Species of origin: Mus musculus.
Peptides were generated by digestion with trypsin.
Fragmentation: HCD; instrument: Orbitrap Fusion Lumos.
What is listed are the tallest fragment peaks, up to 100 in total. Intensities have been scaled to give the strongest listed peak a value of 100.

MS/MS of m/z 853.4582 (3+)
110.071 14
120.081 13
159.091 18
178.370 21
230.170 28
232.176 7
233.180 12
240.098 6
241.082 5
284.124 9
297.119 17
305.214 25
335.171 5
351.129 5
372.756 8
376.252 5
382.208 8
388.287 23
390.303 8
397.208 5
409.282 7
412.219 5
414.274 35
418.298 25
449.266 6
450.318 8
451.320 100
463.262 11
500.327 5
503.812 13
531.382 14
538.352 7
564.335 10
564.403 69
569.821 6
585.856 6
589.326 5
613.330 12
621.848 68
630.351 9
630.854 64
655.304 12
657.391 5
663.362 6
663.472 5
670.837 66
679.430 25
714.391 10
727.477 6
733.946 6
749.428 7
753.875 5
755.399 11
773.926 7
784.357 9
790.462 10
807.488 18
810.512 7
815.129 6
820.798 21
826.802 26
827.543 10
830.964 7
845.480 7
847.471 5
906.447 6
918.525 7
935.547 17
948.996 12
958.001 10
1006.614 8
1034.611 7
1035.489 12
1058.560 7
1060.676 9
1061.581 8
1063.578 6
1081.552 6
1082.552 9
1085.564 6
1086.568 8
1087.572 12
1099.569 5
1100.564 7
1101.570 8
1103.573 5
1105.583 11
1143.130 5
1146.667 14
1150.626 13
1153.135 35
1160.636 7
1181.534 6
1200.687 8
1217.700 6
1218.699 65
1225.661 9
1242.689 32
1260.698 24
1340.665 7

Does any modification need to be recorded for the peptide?
Reportable modification: yes; a TMTpro tag on the N-terminus, phosphorylation on T5 and a TMTpro tag on K16.

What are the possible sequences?
[TMTpro]-LIGRT[Phospho]WNDPSVQQDIK[TMTpro] [99%]

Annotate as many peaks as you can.
y1 = 451.320, y2 = 564.403, y3 = 679.430, y4 = 807.488, y5 = 935.547, y6 = 1034.611, y8 = 1218.699, b1 = 418.298, b2 = 531.382, b4 2+ = 372.756, b5 2+ = 463.262, b8 = 1340.665, b8 2+ = 670.837, y4-NH3 = 790.462, y5-NH3 = 918.525, y8-H2O = 1200.687, b4-NH3 = 727.477, b5-H3PO4 = 827.543, b5-H3PO4 2+ = 414.274, b7-H3PO4 2+ = 564.335, b8-H3PO4 = 1242.689, b8-H3PO4 2+ = 621.848, b10-H2O 2+ = 753.875, b14-H3PO4 2+ = 948.996, a1 = 390.303, parent-H3PO4 3+ = 820.798, int PSVQ = 412.219, int PSVQQD = 655.304, imm W = 159.091, tag ion = 305.214

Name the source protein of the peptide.
Endoplasmic reticulum chaperone BiP (Hspa5, P20029), residues 99 to 114.

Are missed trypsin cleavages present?
Cleavage did not occur after R4; the total is 1.

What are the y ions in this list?
y1, y2, y3, y4, y5, y6 and y8.